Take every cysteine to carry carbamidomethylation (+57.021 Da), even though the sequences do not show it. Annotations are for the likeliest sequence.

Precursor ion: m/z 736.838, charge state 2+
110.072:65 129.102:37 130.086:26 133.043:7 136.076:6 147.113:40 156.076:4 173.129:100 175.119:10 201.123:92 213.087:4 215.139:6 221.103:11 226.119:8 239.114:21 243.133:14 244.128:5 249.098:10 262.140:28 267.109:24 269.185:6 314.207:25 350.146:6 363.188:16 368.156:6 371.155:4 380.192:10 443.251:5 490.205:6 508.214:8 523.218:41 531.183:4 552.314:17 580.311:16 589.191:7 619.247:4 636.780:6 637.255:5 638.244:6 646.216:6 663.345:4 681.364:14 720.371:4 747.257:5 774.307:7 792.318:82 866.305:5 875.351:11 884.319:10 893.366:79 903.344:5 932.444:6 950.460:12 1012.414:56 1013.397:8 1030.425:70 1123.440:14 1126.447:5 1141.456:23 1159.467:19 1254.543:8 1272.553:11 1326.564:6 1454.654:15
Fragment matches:
  110.07 immonium H
  129.10 y1-H2O
  130.09 y1-NH3
  133.04 immonium C(cam)
  147.11 y1
  173.13 a2
  201.12 b2
  213.09 internal-PD
  215.14 internal-LE-CO
  221.10 internal-HT-H2O
  239.11 internal-HT
  243.13 internal-LE
  244.13 y2-H2O
  249.10 internal-EH-H2O
  262.14 y2
  267.11 internal-EH
  314.21 b3
  363.19 y3
  368.16 y6 2+
  371.16 internal-TGPD
  380.19 internal-LEH
  443.25 b4
  523.22 y4
  552.31 a5
  580.31 b5
  589.19 internal-PDCTD
  636.78 y11 2+
  638.24 y5
  663.35 b6-H2O
  720.37 b7-H2O
  774.31 y7-H2O
  792.32 y7
  875.35 y8-H2O
  893.37 y8
  932.44 b9-H2O
  950.46 b9
  1012.41 y9-H2O
  1013.40 y9-NH3
  1030.43 y9
  1141.46 y10-H2O
  1159.47 y10
  1254.54 y11-H2O
  1272.55 y11
  1326.56 b12
Assignment: SLLEHTGPDCTDK, 0.99
PTMs: only the fixed ones; Molecular formula: C60H97N17O24S; Matched intensity: 88%; Bonds covered: 11 of 12; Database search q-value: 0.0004; Neutral mass: 1471.661 Da; Order taken from the database: S1-L2

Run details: The study's record names Spodoptera frugiperda and Trichoplusia ni. Sample conditions: strain: Sf21; material: cells; extract: tryptic peptides, high pH reversed-phase prefractionated; method: MaxQuant Andromeda peak list, HCD FTMS. The digest was prepared with trypsin. Fragments with a clear isotope pattern were recalculated as singly charged ions.